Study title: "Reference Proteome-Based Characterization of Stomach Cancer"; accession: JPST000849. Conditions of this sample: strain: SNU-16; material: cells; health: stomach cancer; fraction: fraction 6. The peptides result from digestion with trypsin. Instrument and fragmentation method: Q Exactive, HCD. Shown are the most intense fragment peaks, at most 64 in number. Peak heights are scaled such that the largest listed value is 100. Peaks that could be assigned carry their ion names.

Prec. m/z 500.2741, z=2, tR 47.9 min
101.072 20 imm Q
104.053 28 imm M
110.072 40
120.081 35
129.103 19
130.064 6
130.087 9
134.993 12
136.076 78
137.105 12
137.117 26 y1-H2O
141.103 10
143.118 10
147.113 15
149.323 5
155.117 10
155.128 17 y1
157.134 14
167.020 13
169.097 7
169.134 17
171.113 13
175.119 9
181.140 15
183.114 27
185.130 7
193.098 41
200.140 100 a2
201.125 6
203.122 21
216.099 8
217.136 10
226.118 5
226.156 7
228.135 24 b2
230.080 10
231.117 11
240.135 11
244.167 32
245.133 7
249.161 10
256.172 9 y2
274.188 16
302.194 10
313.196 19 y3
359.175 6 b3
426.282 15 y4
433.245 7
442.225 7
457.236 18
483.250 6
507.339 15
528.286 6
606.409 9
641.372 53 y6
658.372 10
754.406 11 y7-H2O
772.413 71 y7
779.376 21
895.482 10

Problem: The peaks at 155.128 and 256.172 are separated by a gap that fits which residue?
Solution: The gap comes to 101.044. The residue that fits is threonine (T), residue mass 101.048.

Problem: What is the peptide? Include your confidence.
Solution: NLMSQLGTK(+8) (firm)